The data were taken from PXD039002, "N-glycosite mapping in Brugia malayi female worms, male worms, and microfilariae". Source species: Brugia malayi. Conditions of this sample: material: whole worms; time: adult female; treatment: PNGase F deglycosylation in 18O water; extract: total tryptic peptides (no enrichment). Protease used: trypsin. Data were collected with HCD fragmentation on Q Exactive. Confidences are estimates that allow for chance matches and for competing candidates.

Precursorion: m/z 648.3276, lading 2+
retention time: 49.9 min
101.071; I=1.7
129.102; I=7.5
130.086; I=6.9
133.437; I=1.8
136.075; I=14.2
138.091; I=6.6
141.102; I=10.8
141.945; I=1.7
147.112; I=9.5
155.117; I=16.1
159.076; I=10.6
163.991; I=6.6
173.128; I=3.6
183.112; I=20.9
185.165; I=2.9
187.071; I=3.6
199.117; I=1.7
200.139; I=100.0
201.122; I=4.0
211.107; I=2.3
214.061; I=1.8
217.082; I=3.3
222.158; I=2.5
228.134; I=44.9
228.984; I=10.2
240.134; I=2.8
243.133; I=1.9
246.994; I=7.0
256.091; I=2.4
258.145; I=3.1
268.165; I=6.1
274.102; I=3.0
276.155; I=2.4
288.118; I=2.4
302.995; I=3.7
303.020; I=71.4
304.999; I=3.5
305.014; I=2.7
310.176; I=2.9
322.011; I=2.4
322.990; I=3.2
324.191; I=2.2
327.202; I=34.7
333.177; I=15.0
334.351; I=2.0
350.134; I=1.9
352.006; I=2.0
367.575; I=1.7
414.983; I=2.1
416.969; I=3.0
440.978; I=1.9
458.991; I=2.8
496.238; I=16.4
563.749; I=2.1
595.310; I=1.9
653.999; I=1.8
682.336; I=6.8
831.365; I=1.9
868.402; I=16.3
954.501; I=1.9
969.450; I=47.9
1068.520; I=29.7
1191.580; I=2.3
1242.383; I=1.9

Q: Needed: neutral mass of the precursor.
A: From (m/z − 1.00728) × 2 we get 1294.641 Da.

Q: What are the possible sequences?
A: NLVTGESVYGEK
Est. probability: 99%

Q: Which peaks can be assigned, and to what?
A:
- 129.102: y1-H2O
- 130.086: y1-NH3
- 136.075: Y immonium
- 147.112: y1
- 159.076: int(TG)
- 173.128: int(VT-CO)
- 183.112: int(VT-H2O)
- 187.071: int(GE)
- 200.139: a2
- 201.122: int(VT)
- 211.107: b2-NH3
- 217.082: int(ES)
- 228.134: b2
- 256.091: int(GES-H2O)
- 258.145: y2-H2O
- 274.102: int(GES)
- 276.155: y2
- 288.118: int(TGE)
- 310.176: b3-NH3
- 327.202: b3
- 333.177: y3
- 350.134: int(YGE)
- 496.238: y4
- 595.310: y5
- 682.336: y6
- 868.402: y8
- 969.450: y9
- 1068.520: y10

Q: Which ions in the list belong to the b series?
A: b2 and b3.

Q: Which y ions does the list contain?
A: y1, y2, y3, y4, y5, y6, y8, y9 and y10.

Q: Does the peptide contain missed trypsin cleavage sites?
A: No site was missed.